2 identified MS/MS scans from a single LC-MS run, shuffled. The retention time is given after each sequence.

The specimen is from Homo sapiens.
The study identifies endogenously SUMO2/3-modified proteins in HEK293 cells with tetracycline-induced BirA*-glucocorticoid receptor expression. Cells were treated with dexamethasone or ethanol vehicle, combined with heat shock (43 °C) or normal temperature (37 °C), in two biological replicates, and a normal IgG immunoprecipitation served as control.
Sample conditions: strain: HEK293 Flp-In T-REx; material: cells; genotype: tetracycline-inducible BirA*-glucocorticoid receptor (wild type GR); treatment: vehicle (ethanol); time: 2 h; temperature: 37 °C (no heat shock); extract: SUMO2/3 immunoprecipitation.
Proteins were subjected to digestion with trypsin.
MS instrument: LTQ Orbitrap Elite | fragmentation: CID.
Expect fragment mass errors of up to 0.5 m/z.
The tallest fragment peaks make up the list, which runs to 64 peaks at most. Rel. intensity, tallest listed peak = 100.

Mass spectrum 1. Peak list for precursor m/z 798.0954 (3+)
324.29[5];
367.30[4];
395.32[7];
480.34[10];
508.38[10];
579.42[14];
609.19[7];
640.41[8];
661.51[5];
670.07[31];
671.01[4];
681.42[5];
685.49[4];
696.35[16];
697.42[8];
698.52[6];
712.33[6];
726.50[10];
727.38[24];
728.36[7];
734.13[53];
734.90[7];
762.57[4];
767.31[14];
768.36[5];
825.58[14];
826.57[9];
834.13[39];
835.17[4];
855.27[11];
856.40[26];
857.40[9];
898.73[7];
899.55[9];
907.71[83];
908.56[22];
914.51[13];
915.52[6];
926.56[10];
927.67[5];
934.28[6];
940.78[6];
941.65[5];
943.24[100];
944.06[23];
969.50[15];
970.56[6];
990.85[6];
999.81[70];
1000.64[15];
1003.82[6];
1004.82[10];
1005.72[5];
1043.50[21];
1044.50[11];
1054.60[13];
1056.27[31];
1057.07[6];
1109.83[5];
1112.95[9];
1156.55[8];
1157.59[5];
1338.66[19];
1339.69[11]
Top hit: APLLLAFVTKPNSALESC(+57.02)SFAR
Match confidence: secure, 99%
Fragment ions: a4 367.30 | b4 395.32 | y4 480.34 | b5 508.38 | b6 579.42 | y5 640.41 | y12 2+ 670.07 | b7 726.50 | y6 727.38 | y6 isotope 728.36 | y13 2+ 734.13 | b8 825.58 | b8 isotope 826.57 | y15 2+ 834.13 | y7 856.40 | y7 isotope 857.40 | y16 2+ 907.71 | b9 926.56 | b9 isotope 927.67 | y17 2+ 943.24 | y8 969.50 | y8 isotope 970.56 | y18 2+ 999.81 | b10 1054.60 | y19 2+ 1056.27 | b21 2+ 1109.83 | y20 2+ 1112.95 | y12 1338.66 | y12 isotope 1339.69
Elution time: 48.3 minutes

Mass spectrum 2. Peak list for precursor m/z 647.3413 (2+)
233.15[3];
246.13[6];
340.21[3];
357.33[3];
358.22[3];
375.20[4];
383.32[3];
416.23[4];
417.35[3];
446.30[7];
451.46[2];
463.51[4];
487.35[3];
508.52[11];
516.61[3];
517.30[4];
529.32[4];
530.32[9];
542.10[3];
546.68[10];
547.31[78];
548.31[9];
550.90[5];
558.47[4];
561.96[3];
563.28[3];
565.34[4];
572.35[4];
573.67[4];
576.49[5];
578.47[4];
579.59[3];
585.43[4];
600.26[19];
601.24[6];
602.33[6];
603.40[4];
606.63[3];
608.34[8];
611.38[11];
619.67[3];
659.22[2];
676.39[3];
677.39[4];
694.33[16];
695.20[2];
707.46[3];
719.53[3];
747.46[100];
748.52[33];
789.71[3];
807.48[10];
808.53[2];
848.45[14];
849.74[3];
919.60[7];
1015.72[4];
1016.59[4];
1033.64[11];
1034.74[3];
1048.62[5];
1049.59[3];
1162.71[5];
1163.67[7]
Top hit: LFPELFTAENL
Match confidence: secure, 99%
Fragment ions: a2 233.15 | y2 246.13 | b3-H2O 340.21 | y3 375.20 | y4 446.30 | b4 487.35 | y5-H2O 529.32 | y5-NH3 530.32 | y5 547.31 | y5 isotope 548.31 | b5 600.26 | b5 isotope 601.24 | y6-H2O 676.39 | y6-NH3 677.39 | y6 694.33 | y6 isotope 695.20 | b6 747.46 | b6 isotope 748.52 | y7 807.48 | y7 isotope 808.53 | b7 848.45 | y9 1033.64 | y9 isotope 1034.74 | b9 1048.62 | b9 isotope 1049.59 | y10-NH3 1163.67
Elution time: 56.8 minutes